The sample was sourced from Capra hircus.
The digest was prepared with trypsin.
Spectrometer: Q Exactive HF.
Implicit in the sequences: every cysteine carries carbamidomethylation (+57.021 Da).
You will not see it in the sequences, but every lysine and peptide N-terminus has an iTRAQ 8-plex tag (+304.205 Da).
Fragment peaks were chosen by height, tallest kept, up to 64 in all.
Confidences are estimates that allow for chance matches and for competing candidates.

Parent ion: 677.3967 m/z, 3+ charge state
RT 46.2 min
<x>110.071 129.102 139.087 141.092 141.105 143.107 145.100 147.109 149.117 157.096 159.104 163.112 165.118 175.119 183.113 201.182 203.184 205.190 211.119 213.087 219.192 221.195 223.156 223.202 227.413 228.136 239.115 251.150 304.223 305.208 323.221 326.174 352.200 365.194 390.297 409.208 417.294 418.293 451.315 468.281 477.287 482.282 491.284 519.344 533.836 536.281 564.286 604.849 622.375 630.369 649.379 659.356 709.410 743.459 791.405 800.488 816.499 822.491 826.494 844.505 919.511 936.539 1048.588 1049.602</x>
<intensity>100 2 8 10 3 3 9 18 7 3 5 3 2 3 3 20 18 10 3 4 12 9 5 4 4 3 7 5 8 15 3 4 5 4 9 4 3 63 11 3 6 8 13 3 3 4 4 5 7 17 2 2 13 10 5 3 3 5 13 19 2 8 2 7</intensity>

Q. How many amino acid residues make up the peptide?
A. Its length is 13 residues.

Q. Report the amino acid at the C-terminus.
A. K, that is, lysine.

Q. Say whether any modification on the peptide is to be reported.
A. Yes. To be listed: deamidation on N3.

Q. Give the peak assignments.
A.
m/z 110.071: imm. H
m/z 213.087: internal PN[+0.9840]
m/z 223.156: internal HL-CO
m/z 251.150: internal HL
m/z 390.297: a1
m/z 418.293: b1
m/z 451.315: y1
m/z 482.282: b6-H2O++
m/z 491.284: b6++
m/z 604.849: b8++
m/z 622.375: y3
m/z 630.369: b3
m/z 709.410: y4
m/z 743.459: b4
m/z 822.491: y5
m/z 826.494: b5-H2O
m/z 844.505: b5
m/z 919.511: y6-NH3
m/z 936.539: y6
m/z 1049.602: y7

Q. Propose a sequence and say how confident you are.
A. LPN[+0.9840]LTHLNLSGNK
Posterior probability: 0.95
Lower-ranked matches: nothing close

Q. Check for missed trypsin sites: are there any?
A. Zero missed sites.